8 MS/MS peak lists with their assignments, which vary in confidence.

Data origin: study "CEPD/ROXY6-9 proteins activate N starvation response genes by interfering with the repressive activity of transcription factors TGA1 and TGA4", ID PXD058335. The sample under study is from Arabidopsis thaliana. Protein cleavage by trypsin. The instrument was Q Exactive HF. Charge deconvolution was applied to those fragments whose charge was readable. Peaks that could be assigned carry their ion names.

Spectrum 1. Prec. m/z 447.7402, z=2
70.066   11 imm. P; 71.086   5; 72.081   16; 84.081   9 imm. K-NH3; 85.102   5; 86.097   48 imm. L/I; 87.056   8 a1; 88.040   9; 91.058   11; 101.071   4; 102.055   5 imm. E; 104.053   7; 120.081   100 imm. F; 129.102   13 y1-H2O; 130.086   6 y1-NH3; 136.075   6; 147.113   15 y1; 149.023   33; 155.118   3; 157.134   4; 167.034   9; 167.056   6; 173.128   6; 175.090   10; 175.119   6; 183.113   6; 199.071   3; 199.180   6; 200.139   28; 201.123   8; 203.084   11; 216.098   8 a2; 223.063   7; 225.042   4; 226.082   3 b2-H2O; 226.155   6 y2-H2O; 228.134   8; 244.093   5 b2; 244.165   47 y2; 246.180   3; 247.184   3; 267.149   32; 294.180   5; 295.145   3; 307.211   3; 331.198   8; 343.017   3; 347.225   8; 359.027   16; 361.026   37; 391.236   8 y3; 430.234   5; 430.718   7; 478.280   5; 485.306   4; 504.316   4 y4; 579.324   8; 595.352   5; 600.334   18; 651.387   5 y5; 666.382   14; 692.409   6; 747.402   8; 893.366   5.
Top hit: NEFLFPK
Estimated probability: 85%

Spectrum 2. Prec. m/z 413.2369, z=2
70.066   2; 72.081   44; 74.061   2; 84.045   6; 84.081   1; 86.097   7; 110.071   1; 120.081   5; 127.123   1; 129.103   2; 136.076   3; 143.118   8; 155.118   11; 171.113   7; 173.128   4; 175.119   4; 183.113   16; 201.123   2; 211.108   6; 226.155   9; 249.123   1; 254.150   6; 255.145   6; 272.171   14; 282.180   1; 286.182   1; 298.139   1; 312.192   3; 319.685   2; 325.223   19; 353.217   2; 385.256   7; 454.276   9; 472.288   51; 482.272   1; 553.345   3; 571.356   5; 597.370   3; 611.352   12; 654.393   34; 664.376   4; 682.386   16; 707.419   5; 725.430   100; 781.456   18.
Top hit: no confident match

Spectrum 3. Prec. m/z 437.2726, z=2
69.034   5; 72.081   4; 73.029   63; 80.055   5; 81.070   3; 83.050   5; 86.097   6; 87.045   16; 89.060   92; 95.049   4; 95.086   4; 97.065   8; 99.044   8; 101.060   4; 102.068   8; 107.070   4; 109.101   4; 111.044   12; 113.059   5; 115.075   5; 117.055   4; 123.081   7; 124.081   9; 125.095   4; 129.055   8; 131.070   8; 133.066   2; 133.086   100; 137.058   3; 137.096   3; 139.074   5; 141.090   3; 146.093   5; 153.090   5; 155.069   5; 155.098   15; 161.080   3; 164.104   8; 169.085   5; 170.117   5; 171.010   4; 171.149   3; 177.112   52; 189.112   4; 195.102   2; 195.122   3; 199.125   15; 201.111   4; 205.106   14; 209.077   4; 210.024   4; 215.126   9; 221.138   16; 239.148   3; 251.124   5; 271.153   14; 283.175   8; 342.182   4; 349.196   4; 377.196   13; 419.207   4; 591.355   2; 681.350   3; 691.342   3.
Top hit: none found

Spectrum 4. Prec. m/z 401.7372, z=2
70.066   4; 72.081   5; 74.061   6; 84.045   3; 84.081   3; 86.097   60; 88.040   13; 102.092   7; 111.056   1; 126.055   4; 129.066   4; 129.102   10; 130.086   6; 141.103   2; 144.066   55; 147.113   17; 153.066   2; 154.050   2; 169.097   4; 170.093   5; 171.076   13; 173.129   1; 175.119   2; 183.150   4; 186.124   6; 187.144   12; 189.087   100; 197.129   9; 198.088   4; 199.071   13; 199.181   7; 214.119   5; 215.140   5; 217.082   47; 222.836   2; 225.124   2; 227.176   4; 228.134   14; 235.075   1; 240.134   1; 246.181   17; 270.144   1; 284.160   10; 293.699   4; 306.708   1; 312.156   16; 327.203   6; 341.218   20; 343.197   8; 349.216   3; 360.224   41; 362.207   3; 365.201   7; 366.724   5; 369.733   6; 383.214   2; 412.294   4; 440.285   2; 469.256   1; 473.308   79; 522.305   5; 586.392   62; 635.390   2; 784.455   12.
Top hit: unknown

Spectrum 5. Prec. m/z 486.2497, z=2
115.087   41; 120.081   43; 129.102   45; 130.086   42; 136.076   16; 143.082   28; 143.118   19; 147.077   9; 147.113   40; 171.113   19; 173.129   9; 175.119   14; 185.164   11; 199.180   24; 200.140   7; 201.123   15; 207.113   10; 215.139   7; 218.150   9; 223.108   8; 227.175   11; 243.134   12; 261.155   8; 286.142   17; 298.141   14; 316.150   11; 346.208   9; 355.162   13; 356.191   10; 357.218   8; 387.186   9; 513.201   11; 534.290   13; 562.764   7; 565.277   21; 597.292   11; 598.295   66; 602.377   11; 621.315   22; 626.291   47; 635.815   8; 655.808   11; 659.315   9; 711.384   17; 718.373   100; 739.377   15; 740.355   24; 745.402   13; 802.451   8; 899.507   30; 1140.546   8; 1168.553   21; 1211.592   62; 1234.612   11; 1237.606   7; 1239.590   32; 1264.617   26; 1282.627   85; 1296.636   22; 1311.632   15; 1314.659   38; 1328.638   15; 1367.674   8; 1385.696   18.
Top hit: unknown

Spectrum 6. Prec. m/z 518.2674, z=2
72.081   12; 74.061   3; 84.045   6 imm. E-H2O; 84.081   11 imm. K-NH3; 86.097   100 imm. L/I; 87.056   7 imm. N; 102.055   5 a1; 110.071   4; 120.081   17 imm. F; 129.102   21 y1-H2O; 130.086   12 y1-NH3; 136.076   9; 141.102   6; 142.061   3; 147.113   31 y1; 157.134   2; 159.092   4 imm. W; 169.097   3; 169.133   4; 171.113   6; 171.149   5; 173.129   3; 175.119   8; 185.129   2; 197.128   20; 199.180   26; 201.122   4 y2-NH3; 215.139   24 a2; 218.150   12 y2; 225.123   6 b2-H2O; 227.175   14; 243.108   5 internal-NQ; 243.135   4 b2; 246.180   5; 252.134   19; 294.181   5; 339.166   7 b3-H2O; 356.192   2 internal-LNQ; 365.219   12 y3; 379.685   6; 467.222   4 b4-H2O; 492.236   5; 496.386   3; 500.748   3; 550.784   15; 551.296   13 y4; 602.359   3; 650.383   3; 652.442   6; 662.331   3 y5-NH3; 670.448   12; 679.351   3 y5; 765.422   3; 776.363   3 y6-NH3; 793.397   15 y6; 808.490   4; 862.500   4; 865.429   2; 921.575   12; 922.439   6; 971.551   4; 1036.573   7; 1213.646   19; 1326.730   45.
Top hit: ELNQWFAK
Estimated probability: 98%

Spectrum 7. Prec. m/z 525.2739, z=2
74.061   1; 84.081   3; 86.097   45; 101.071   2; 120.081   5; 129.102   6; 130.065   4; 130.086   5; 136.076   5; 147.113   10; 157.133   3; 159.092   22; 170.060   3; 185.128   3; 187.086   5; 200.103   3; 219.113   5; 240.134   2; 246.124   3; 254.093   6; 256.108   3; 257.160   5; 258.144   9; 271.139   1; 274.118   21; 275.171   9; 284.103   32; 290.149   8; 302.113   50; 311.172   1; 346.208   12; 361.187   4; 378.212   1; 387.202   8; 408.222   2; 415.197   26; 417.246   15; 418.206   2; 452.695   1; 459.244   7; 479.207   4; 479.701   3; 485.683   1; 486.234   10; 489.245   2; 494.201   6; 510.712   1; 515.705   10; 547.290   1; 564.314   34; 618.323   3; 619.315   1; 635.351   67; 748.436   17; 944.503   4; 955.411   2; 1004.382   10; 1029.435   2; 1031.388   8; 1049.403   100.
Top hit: not identified

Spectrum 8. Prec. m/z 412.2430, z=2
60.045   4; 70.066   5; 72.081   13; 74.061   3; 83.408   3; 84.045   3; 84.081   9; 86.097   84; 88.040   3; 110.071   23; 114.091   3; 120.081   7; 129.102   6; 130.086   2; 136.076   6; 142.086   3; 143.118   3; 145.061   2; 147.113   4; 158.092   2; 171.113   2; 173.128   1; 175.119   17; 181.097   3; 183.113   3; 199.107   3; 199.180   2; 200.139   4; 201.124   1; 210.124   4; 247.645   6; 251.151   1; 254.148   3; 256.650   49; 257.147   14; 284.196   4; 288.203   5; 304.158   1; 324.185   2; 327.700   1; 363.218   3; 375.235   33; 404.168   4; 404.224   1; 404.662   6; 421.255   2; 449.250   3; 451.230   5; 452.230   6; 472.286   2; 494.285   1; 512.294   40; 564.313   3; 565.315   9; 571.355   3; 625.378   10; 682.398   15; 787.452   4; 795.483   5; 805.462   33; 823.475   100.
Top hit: not identified